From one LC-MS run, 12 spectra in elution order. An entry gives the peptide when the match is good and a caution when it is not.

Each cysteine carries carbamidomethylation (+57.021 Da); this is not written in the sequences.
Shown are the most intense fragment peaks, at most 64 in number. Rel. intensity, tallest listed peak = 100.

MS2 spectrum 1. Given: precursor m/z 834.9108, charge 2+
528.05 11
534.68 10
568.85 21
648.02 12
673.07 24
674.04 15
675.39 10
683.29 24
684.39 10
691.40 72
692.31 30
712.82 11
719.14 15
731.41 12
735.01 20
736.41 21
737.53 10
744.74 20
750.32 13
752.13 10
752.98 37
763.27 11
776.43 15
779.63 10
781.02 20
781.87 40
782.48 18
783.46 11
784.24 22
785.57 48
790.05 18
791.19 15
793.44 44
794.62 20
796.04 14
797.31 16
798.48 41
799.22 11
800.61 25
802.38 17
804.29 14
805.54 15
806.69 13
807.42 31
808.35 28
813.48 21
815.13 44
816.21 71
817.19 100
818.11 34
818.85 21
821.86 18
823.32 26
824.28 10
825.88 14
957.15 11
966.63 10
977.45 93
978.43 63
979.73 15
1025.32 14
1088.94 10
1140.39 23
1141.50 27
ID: unidentified
Observed mass: 1667.807 Da

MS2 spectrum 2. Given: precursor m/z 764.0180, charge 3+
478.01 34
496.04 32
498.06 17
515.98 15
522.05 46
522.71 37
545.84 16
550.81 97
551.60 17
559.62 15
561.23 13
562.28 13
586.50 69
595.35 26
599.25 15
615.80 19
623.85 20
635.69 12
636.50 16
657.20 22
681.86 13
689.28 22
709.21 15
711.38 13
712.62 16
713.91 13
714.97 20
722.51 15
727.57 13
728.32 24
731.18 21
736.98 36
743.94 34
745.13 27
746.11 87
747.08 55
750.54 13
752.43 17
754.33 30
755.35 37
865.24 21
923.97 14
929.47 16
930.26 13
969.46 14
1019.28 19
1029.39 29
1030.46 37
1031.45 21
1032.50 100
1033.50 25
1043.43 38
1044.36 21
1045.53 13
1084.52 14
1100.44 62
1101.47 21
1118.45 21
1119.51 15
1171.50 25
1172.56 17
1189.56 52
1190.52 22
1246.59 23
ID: AKDQQDEGFVAGPEQQEQER via the M+1 peak
Confidence in the match: 99%
Observed mass: 2289.032 Da (M+1 peak)
Stretches of unproven order: A1-Q4, Q5-F9, P13-E14, Q18-R20
Identified fragments: 561.23 (y(4)), 689.28 (y(5) +Q), 1043.43 (y(8) +PEQ), 1100.44 (y(9) +G), 1171.50 (y(10) +A), 586.50 (y(10)++), 635.69 (y(11)++ +V), 923.97 (y(16)++), 1118.45 (b(10)), 1189.56 (b(11) +A), 595.35 (b(11)++), 1246.59 (b(12) +G), 623.85 (b(12)++), 736.98 (b(14)++ +PE), 929.47 (b(17)++ +QQE), 550.81 (y(9)++ or b(10)-H2O++), 1044.36 (y(8) M+1), 1101.47 (y(9) M+1), 1119.51 (b(10) M+1), 1172.56 (y(10) M+1), 1190.52 (b(11) M+1)

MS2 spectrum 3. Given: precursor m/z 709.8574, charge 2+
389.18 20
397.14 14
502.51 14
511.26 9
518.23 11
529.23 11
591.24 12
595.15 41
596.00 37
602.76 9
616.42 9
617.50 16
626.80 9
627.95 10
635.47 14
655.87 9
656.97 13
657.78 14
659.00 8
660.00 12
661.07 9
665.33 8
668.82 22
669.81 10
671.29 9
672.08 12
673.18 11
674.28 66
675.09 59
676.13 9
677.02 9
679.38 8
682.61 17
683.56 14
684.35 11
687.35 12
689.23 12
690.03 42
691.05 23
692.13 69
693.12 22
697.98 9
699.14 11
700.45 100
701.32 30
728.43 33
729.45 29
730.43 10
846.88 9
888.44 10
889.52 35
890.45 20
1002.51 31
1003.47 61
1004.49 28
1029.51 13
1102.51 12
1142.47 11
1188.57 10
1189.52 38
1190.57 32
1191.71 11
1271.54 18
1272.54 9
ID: VESVN(+0.98)CPLELEK via the M+1 peak
Confidence in the match: 70%
Lower-ranked matches: VESVNCPLELEK via the M+2 peak (confidence 20%)
Observed mass: 1417.700 Da (M+1 peak)
Identified fragments (top candidate): 389.18 (y(3) +LEK), 518.23 (y(4) +E), 728.43 (y(6) +PL), 888.44 (y(7) +C), 1003.47 (y(8) +N(+0.98)), 1102.51 (y(9) +V), 1189.52 (y(10) +S), 595.15 (y(10)++), 660.00 (y(11)++ +E), 1029.51 (b(9)), 1142.47 (b(10) +L), 1271.54 (b(11) +E), 397.14 (b(4)-H2O), 700.45 (parent-H2O++), 1004.49 (y(8) M+1), 1190.57 (y(10) M+1), 1272.54 (b(11) M+1)

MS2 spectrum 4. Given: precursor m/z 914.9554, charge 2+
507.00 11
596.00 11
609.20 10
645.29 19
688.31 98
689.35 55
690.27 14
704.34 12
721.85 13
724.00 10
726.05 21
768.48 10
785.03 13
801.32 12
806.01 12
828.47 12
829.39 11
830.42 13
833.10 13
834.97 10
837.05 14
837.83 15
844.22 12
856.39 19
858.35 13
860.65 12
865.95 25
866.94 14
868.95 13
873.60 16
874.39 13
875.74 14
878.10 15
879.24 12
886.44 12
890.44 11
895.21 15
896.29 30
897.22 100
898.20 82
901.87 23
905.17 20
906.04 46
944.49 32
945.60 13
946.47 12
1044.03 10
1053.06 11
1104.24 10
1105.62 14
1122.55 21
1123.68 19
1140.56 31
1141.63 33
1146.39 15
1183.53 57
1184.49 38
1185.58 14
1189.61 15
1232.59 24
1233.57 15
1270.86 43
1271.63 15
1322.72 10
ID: AVSTASQPLDGLPGQACR via the M+1 peak
Confidence in the match: 90%
Observed mass: 1827.896 Da (M+1 peak)
Stretches of unproven order: A1-Q7, P8-D10, P13-R18
Identified fragments: 688.31 (y(6)), 801.32 (y(7) +L), 858.35 (y(8) +G), 1183.53 (y(11) +PLD), 645.29 (b(7)), 1140.56 (b(12)), 1122.55 (b(12)-H2O), 689.35 (y(6) M+1), 1123.68 (b(12)-H2O M+1), 1184.49 (y(11) M+1)

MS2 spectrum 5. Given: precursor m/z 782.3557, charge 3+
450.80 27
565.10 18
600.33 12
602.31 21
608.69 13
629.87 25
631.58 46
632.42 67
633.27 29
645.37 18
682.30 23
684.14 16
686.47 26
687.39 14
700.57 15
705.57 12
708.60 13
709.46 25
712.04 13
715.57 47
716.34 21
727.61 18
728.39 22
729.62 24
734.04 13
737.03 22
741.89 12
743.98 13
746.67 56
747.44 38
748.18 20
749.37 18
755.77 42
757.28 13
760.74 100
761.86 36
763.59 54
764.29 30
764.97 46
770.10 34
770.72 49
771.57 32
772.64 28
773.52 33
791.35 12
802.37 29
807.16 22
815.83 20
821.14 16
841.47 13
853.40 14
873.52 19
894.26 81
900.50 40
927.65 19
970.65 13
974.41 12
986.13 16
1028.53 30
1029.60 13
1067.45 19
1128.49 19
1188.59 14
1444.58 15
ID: VLSQQMDYYSNDPSADQINR via the M+1 peak
Confidence in the match: 90%
Observed mass: 2344.045 Da (M+1 peak)
Stretches of unproven order: V1-D7, S10-D12, P13-A15, D16-I18, N19-R20
Identified fragments: 645.37 (y(5)), 900.50 (y(8) +PSA), 450.80 (y(8)++), 802.37 (b(7)), 1128.49 (b(9) +YY), 1444.58 (b(12) +SND), 1028.53 (b(18)++), 841.47 (b(15)-H2O++), 608.69 (y(11)++ or b(10)++)

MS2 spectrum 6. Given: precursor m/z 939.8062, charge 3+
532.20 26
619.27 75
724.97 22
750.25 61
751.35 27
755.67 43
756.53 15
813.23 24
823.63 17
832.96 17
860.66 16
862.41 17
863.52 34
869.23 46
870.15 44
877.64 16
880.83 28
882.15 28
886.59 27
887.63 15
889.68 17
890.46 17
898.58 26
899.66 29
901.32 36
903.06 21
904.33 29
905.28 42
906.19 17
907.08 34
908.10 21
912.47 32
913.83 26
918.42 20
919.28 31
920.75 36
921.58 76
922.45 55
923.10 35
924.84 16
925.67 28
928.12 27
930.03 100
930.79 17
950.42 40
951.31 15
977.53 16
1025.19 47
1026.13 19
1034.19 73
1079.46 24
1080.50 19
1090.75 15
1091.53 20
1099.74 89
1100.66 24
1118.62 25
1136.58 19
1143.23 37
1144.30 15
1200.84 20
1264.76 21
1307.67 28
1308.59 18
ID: VAITRPLAVTNCNVDLESLMSDQNR via the M+1 peak
Confidence in the match: 99%
Observed mass: 2816.397 Da (M+1 peak)
Stretches of unproven order: V1-V9, T10-N11, C12-V14, N24-R25
Identified fragments: 532.20 (y(4)), 619.27 (y(5) +S), 750.25 (y(6) +M), 863.52 (y(7) +L), 950.42 (y(8) +S), 1079.46 (y(9) +E), 1307.67 (y(11) +DL), 921.58 (b(9)), 1136.58 (b(11) +TN), 755.67 (b(14)++ +CNV), 813.23 (b(15)++ +D), 977.53 (b(18)++ +LES), 1034.19 (b(19)++ +L), 1099.74 (b(20)++ +M), 1143.23 (b(21)++ +S), 1200.84 (b(22)++ +D), 1264.76 (b(23)++ +Q), 1118.62 (b(11)-H2O), 1090.75 (b(20)-H2O++), 751.35 (y(6) M+1), 922.45 (b(9) M+1), 951.31 (y(8) M+1), 1080.50 (y(9) M+1), 1308.59 (y(11) M+1)

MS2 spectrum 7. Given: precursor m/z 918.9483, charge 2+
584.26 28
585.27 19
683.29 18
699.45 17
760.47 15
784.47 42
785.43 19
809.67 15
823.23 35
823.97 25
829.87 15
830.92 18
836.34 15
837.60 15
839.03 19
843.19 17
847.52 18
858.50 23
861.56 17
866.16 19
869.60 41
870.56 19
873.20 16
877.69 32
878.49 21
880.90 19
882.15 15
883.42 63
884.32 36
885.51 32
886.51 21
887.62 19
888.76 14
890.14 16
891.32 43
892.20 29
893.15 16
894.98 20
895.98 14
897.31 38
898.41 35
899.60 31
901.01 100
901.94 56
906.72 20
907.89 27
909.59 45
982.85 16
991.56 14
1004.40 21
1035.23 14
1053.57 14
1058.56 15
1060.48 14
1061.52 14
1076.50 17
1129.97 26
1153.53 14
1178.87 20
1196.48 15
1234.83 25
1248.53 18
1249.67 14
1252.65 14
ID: LVDMETSYLTVDFFR via the M+1 peak
Confidence in the match: 99%
Observed mass: 1835.882 Da (M+1 peak)
Stretches of unproven order: L1-E5, T6-S7, D12-R15
Identified fragments: 584.26 (y(4)), 683.29 (y(5) +V), 784.47 (y(6) +T), 897.31 (y(7) +L), 1060.48 (y(8) +Y), 1248.53 (y(10) +TS), 1153.53 (b(10)), 1252.65 (b(11) +V), 909.59 (parent-H2O++), 785.43 (y(6) M+1), 1249.67 (y(10) M+1)

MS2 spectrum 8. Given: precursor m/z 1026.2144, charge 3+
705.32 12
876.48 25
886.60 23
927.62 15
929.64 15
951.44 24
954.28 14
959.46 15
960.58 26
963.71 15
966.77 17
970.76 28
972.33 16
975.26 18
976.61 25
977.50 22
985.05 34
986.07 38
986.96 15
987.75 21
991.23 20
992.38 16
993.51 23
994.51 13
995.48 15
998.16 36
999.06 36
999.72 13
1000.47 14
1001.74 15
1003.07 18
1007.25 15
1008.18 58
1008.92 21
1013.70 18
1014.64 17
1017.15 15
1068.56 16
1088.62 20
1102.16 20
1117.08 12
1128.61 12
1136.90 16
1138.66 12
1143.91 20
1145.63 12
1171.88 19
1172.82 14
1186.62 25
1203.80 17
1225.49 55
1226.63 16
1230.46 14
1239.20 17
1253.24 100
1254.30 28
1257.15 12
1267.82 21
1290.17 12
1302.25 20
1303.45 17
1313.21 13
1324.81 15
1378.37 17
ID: ILDILEGKPDMVIGNYTDGNLVASLLSSK via the M+1 peak
Confidence in the match: 75%
Observed mass: 3075.621 Da (M+1 peak)
Identified fragments: 705.32 (y(7)), 1088.62 (y(11)), 1203.80 (y(12) +D), 876.48 (y(17)++), 1225.49 (b(11)), 1324.81 (b(12) +V), 886.60 (b(16)++), 1136.90 (b(21)++), 1378.37 (b(26)++), 1226.63 (b(11) M+1)

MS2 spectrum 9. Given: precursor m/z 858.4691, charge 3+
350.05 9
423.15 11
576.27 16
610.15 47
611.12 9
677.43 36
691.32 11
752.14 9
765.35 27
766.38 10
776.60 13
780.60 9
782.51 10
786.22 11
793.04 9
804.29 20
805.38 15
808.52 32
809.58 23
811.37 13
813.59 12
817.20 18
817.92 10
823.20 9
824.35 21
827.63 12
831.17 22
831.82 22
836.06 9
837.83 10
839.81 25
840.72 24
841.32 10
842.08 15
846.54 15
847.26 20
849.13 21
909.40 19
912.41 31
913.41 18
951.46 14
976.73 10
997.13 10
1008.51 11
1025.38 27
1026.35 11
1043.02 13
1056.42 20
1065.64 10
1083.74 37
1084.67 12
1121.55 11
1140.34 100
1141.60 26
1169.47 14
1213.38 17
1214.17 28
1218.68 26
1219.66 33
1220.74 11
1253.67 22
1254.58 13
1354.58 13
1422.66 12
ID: LYEGKEPIEFFPIFQNLVIFK via the M+2 peak
Confidence in the match: 50%
Observed mass: 2572.385 Da (M+2 peak)
Identified fragments: 1008.51 (y(8)), 1121.55 (y(9) +I), 1218.68 (y(10) +P), 610.15 (y(10)++), 1083.74 (y(18)++), 677.43 (b(11)++), 782.51 (b(13)++ +PI), 1213.38 (b(20)++), 912.41 (b(8)-H2O), 913.41 (b(8)-H2O M+1)

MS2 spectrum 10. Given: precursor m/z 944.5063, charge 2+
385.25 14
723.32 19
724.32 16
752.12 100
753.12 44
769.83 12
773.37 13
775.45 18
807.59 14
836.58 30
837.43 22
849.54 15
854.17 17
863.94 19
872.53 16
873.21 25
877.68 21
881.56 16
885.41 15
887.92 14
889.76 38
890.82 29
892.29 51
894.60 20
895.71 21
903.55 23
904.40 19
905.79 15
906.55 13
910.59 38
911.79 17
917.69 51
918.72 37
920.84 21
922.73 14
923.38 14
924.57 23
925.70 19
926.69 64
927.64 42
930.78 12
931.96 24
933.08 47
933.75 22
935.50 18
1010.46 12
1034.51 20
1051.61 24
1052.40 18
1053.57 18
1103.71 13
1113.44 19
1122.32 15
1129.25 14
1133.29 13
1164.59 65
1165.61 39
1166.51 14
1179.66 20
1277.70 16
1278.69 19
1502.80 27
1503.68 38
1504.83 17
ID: IGVDPQIIQEFMQLAGK via the M+1 peak
Confidence in the match: 70%
Observed mass: 1886.998 Da (M+1 peak)
Identified fragments: 923.38 (y(8)), 1051.61 (y(9) +Q), 1164.59 (y(10) +I), 1277.70 (y(11) +I), 1502.80 (y(13) +PQ), 752.12 (y(13)++), 385.25 (b(4)), 723.32 (b(7) +PQI), 836.58 (b(8) +I), 1034.51 (y(9)-NH3), 1165.61 (y(10) M+1)

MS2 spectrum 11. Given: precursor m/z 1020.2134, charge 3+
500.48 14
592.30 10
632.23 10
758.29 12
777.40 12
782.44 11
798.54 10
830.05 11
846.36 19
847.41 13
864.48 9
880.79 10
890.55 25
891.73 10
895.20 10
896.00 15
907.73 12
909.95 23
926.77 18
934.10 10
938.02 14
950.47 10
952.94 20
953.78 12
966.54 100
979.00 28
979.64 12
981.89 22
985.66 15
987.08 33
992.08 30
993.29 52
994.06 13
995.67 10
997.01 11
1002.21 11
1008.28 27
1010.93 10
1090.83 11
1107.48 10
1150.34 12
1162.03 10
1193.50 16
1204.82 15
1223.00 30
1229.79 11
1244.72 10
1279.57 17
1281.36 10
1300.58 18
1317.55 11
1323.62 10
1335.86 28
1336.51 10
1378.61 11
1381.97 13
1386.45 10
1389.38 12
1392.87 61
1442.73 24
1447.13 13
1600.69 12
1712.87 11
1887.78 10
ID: NFLGQAAGSPGAGLSGQTIQESMQLLLLVR via the M+2 peak
Confidence in the match: 40%
Lower-ranked matches: N(+0.98)FLGQAAGSPGAGLSGQTIQESMQLLLLVR via the M+1 peak (confidence 5%)
Observed mass: 3057.618 Da (M+2 peak)
Identified fragments (top candidate): 500.48 (y(4)), 985.66 (y(8)), 1442.73 (y(12)), 846.36 (b(9)), 864.48 (b(19)++), 993.29 (b(21)++ +QE), 1223.00 (b(25)++), 1279.57 (b(26)++ +L), 1335.86 (b(27)++ +L), 1204.82 (y(24)-H2O++), 1389.38 (y(28)-H2O++), 847.41 (b(9) M+1)

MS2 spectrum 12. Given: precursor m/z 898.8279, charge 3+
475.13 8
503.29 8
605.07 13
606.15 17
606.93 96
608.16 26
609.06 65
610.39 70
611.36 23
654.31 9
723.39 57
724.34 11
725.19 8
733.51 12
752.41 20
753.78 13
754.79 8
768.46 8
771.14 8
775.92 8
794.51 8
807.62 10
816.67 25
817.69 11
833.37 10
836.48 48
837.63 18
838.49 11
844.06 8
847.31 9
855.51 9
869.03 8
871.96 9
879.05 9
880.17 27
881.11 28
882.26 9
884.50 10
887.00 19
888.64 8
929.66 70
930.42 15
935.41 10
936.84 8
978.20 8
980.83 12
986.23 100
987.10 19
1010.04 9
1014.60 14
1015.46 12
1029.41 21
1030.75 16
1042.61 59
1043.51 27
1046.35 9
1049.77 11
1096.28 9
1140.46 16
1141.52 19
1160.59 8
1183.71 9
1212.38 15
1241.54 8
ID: GFLGQPQLESALTGMDLVIIPAGIPR via the M+1 peak
Confidence in the match: 90%
Observed mass: 2693.462 Da (M+1 peak)
Stretches of unproven order: G1-G4, P6-L12, T13-L17, P21-R26
Identified fragments: 610.39 (y(6)), 723.39 (y(7) +I), 836.48 (y(8) +I), 935.41 (y(9) +V), 1096.28 (y(21)++), 1160.59 (y(22)++ +Q), 503.29 (b(5)), 1241.54 (b(12)), 880.17 (b(17)++), 929.66 (b(18)++ +V), 986.23 (b(19)++ +I), 1042.61 (b(20)++ +I), 611.36 (y(6) M+1), 724.34 (y(7) M+1), 837.63 (y(8) M+1)

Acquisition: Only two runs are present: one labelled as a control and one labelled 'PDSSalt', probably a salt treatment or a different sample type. Protein cleavage by trypsin. Fragmentation technique: CID. Fragments were measured at unit resolution, so match them within 0.5 m/z.